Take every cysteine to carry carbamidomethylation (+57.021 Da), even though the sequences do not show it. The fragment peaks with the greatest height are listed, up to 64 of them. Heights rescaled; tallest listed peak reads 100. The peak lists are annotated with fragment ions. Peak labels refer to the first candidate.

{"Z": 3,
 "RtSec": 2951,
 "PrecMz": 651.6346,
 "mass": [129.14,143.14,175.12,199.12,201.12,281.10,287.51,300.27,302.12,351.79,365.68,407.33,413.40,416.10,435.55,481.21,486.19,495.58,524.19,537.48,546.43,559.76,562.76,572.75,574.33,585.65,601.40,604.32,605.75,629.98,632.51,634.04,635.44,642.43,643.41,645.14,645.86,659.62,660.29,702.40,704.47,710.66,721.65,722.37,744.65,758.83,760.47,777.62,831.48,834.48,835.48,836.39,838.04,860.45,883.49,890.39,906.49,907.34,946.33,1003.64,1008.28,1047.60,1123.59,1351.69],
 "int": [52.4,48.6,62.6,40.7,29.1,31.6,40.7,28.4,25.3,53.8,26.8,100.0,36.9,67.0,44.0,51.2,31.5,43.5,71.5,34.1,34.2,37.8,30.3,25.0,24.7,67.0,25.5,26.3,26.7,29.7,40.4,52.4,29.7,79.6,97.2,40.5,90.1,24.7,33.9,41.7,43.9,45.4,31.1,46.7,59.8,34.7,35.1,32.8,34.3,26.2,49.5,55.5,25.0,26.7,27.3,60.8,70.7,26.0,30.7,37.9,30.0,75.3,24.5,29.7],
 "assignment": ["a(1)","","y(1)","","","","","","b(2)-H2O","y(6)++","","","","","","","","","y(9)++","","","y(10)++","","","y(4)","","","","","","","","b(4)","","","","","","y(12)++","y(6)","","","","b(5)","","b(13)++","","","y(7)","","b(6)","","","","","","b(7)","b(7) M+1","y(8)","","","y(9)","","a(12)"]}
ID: RYWESLATDEGAHFDR (prob. 99%)
PTMs: none
Molecular formula: C86H121N25O28
Calculated mass: 1951.8813 Da
Precursor error: +0.3 ppm
Bond coverage: 10 of 15
Organism: Methylorubrum extorquens
Measured neutral mass: 1951.882 Da
Stretches of unproven order: R1-E4, G11-A12, F14-D15

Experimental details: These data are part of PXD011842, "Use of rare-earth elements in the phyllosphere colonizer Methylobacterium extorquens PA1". This one is from Methylorubrum extorquens PA1. Sample conditions: strain: PA1; material: bacterial cells. Cleaved with trypsin. Data were collected with HCD fragmentation on Orbitrap Fusion. Expect fragment mass errors of up to 0.5 m/z.